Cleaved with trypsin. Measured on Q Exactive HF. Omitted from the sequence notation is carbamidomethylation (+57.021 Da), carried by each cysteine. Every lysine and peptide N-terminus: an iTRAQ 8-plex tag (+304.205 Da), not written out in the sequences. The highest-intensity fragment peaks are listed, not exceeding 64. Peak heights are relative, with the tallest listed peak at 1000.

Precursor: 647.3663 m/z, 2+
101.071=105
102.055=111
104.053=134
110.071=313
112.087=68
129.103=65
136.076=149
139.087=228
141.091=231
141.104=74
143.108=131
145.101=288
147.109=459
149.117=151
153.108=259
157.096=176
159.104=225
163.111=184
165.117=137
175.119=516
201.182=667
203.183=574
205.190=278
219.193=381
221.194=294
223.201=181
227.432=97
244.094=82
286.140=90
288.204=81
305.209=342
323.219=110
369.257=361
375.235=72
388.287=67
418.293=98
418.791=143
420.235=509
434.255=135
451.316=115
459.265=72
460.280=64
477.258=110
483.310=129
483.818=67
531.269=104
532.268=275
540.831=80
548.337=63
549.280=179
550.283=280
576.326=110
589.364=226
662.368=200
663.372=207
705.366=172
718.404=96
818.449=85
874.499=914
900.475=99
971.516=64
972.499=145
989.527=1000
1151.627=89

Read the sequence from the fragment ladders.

At charge 2+, a precursor m/z of 647.3663 gives a neutral mass of 1292.718 Da.

y-ion series, C-terminus onward, starting at 19.018 (water plus a proton):
y1 175.119: +156.101 = R
y2 288.204: +113.085 = L/I
y3 375.235: +87.031 = S
y5 589.364: +214.129 = possibly L/I + T (order not shown)
y6 718.404: +129.040 = E
y? 874.499: +156.095 = possibly R, or G + V (order not shown)
Whole peptide (MH+) minus the last y ion: 419.23 = tentatively D, after taking off the terminal +304.21

From a start of one proton (1.007), the b ions read from the N-terminal end:
b1 420.235: +419.228 = tentatively D, after taking off the terminal +304.21
b2 477.258: +57.023 = G
b3 576.326: +99.068 = V
b4 705.366: +129.040 = E
b5 818.449: +113.083 = L/I

The complement of y 375.235 lies 101.05 from b 818.449: T

Sequence with mass gaps: {419.228}GVELTSLR. L stands for leucine or isoleucine, which have the same mass.

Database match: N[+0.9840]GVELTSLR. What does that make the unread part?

419.228 Da is [+304.2054]-N[+0.9840], whose residues add up to 419.232.
Calculated mass 1292.724 Da; observed 1292.718 Da.

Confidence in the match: confident
Fragment matches: y1 175.119; y2 288.204; y3 375.235; y5 589.364; y6 718.404; y8 874.499; b1 420.235; b2 477.258; b3 576.326; b4 705.366; b5 818.449; y4-NH3 459.265; a3 548.337; int. GVE 286.140; imm(E) 102.055; imm(R-NH3) 112.087; intact tag 305.209